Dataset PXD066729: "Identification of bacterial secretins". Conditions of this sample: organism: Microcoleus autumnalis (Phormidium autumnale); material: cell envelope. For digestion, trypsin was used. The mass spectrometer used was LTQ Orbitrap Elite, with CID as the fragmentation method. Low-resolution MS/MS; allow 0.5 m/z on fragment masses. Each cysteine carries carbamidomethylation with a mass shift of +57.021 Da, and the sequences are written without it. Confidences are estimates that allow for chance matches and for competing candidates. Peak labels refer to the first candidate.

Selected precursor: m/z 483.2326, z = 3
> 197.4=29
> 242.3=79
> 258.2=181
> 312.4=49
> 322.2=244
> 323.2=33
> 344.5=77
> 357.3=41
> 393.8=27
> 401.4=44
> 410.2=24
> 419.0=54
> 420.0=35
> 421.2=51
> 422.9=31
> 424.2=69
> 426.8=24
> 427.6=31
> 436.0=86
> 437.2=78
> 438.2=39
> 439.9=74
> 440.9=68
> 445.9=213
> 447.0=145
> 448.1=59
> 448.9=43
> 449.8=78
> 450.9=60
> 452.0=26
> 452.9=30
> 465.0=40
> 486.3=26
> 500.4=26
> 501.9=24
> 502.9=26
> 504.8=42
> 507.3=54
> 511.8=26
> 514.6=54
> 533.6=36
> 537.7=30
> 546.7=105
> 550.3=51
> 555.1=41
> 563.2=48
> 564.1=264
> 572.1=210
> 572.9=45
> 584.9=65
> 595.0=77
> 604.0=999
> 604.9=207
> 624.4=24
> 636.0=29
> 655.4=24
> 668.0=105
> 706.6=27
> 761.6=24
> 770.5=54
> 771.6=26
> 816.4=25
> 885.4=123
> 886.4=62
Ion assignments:
y2 +M(ox)R: 322.2
y4 +ID: 550.3
y6 +EH: 816.4
y9^2 +STS: 546.7
y10^2 +N(deam): 604.0
y11^2 +K: 668.0
y11^3: 445.9
b2 +LK: 242.3
b3 +N(deam): 357.3
b10^2: 564.1
y7-18: 885.4
y7-18 13C: 886.4
Candidate: LKN(deam)STSEHIDM(ox)R (95%)
Elemental formula: C58H98N18O23S
Share of listed intensity explained: 45%
Cleavages seen: 6 of 11
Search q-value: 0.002
Protein: Penicillin-binding protein activator LpoB (MXAN_5684, Q1D0K1)
Residues whose order the peaks leave open: S4-S6, E7-H8, I9-D10, M11-R12